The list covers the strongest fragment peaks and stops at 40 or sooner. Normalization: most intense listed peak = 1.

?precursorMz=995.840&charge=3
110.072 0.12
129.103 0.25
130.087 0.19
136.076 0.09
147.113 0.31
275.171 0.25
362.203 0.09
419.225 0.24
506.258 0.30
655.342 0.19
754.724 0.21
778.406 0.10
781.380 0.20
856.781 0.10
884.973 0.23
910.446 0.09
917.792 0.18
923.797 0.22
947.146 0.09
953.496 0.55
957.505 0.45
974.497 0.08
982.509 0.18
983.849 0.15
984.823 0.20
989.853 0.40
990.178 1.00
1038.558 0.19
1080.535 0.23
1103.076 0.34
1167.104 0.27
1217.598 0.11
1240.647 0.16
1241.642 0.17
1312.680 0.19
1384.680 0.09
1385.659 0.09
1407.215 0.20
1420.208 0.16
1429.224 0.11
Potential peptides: {"DILMHRWRYPSLSLHGIEGAFSGSGAK": 0.90}
Molecular formula: C134H205N39O37S
Backbone bonds with an ion: 12 of 26
Source protein: Cytosolic non-specific dipeptidase (CNDP2, Q96KP4)
Position in protein: 303-329
Taxon: Homo sapiens
Observed mass: 2984.498 Da
Peak annotations: 110.07 imm(H), 129.10 y1-H2O, 130.09 y1-NH3, 136.08 imm(Y), 147.11 y1, 275.17 y3, 362.20 y4, 419.23 y5, 506.26 y6, 781.38 y9, 884.97 b14 2+, 953.50 b15 2+, 957.51 y26 3+, 989.85 p-H2O 3+, 990.18 p-NH3 3+, 1038.56 b17 2+, 1080.54 y12, 1103.08 b18 2+, 1167.10 b20 2+, 1217.60 y13, 1240.65 b21 2+, 1312.68 b23 2+, 1384.68 b25 2+, 1420.21 b26 2+

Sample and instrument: The sample material stems from Homo sapiens. The sample was digested using trypsin. Fragmentation method: HCD.